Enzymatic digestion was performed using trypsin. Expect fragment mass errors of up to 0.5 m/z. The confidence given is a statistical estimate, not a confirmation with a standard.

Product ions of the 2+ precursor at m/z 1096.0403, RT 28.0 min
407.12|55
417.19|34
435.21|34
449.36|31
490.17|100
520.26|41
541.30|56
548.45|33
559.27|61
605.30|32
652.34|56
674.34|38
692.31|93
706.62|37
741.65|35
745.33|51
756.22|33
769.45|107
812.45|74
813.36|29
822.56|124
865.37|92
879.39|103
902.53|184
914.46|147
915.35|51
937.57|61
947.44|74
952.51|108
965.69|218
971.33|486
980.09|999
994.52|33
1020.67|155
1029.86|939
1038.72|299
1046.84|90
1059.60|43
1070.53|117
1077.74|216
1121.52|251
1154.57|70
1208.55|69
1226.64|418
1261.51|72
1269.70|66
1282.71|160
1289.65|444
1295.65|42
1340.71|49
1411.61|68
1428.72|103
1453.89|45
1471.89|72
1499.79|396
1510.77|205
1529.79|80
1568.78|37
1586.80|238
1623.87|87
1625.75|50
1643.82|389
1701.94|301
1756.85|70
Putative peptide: VMGFIGGTSDRPAPISDKEVD (prob. 99%)
Mods: none | Formula: C94H151N25O33S | Calculated mass: 2190.0627 Da | Precursor mass error: +1.5 ppm | Cleavages seen: 13 of 20 | Peptide ends: one end was not made by the enzyme | Stretches of unproven order: M2-G3, S9-D10, P12-A13, P14-I15, S16-D17, K18-E19
Peak annotations: 490.17 (y4), 692.31 (y6), 902.53 (y8), 1070.53 (y10), 1226.64 (y11), 1428.72 (y13), 1529.79 (y14), 1643.82 (y16), 1756.85 (y17), 879.39 (y17++), 952.51 (y18++), 1046.84 (y20++), 435.21 (b4), 548.45 (b5), 1121.52 (b11), 1289.65 (b13), 1499.79 (b15), 1701.94 (b17), 980.09 (b19++), 1029.86 (b20++), 674.34 (y6-H2O), 1208.55 (y11-H2O), 1411.61 (y13-NH3), 1625.75 (y16-H2O), 417.19 (b4-H2O), 745.33 (b8-H2O), 947.44 (b10-H2O), 1020.67 (b20-H2O++), 520.26 (a5), 1471.89 (a15), 822.56 (y16++ or a9), 1586.80 (y15 or b16)